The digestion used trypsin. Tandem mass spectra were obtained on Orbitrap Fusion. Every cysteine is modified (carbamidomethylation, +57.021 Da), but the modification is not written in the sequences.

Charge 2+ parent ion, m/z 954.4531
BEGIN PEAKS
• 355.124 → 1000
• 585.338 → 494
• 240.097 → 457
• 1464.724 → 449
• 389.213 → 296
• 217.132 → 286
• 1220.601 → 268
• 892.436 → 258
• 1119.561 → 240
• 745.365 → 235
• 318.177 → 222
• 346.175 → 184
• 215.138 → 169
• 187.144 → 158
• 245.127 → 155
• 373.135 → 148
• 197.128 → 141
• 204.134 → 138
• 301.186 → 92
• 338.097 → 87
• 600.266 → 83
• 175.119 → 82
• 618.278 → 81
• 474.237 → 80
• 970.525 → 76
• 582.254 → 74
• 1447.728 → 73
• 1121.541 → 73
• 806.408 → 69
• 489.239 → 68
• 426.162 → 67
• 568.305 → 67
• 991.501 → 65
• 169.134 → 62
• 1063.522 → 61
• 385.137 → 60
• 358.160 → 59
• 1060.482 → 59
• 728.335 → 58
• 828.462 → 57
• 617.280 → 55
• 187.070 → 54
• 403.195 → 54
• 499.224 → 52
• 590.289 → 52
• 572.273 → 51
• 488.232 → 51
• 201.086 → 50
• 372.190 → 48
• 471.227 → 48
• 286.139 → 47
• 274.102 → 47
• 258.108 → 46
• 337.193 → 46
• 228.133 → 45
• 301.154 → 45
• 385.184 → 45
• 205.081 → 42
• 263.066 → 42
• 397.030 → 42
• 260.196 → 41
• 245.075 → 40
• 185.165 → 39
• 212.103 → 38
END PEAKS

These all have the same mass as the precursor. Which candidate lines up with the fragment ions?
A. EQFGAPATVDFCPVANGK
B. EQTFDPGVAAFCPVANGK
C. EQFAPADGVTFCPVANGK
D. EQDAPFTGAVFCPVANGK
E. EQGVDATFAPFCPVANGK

Answer: D
Matched b and y fragment ions: 7 for A, 7 for B, 7 for C, 12 for D and 8 for E.

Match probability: 0.99
Peak labels:
- 355.12: b3-18
- 585.34: y6
- 240.10: b2-18
- 1464.72: y14
- 389.21: y4
- 217.13: int PF-28
- 1220.60: y12
- 892.44: y8
- 1119.56: y11
- 745.37: y7
- 318.18: y3
- 346.18: int PFT
- 245.13: int PF
- 373.14: b3
- 197.13: int PV
- 204.13: y2
- 474.24: int PFTGA
- 426.16: b4-18
- 568.31: y6-17
- 991.50: y9
- 169.13: int PV-28
- 728.34: y7-17
- 187.07: int DA
- 403.20: int PFTG
- 372.19: y4-17
- 258.11: b2
- 228.13: int GAV
- 301.15: y3-17